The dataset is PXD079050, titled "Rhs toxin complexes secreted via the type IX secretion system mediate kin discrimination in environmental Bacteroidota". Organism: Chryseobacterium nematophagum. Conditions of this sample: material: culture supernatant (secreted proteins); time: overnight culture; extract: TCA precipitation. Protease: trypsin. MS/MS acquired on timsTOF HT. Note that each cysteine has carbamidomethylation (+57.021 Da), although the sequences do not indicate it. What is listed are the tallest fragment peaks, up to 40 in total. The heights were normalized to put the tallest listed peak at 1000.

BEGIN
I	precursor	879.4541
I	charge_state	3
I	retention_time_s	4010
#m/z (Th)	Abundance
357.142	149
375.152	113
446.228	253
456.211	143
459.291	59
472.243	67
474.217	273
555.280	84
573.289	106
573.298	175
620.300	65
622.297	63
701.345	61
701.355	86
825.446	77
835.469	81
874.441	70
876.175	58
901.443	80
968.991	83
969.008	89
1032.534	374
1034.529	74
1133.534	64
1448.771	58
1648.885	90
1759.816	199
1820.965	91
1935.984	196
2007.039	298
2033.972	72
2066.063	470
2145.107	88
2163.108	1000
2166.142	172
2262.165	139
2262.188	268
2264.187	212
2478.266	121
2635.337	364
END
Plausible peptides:
1. TGSEVVGADATSIEDLEKLFDAAVAK - 90%
Elemental formula: C114H186N28O43 | Calculated mass: 2635.3229 Da | Error: +6.7 ppm | Bonds covered: 10 of 25 | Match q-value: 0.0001 | Species: Chryseobacterium nematophagum
Explained peaks:
357.142: b4-H2O
375.152: b4
446.228: a5
456.211: b5-H2O
459.291: y5
474.217: b5
555.280: b6-H2O
573.289: b6
701.345: b8
1032.534: y20++
1448.771: y13
1648.885: y15
1820.965: y17
1935.984: y18
2007.039: y19
2145.107: y21-H2O
2163.108: y21
2262.188: y22
2478.266: y24